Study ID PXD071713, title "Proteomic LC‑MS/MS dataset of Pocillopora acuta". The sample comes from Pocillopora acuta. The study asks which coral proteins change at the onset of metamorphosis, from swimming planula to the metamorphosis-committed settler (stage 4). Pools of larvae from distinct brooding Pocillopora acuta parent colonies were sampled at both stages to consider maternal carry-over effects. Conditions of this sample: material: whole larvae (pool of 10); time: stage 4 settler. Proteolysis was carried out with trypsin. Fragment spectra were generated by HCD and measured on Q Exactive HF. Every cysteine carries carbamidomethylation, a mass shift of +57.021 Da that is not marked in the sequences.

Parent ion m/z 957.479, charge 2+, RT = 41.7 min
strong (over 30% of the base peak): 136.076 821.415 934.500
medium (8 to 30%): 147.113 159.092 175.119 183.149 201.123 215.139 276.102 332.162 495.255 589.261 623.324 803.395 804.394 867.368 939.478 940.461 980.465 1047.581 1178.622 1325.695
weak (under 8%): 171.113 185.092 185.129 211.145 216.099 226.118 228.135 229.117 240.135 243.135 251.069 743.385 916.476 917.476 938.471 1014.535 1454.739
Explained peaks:
y1 147.11
internal LP-CO 183.15
b2 185.13
internal LP 211.15
internal GAS 216.10
internal M(ox)Q 276.10
b3 332.16
y4 495.26
b5 589.26
y6 623.32
y8-H2O 803.40
y8-NH3 804.39
y8 821.42
b7 867.37
y9-H2O 916.48
y9-NH3 917.48
y9 934.50
b8 980.47
y10 1047.58
y11 1178.62
y12 1325.70
y13 1454.74
Top hit: LAM(ox)QEFMLLPTGASNFK
How sure: 0.99
Theoretical neutral mass: 1912.9427 Da
Observed mass: 1912.943 Da
Order taken from the database: L1-A2, P10-T11, G12-A13, S14-F16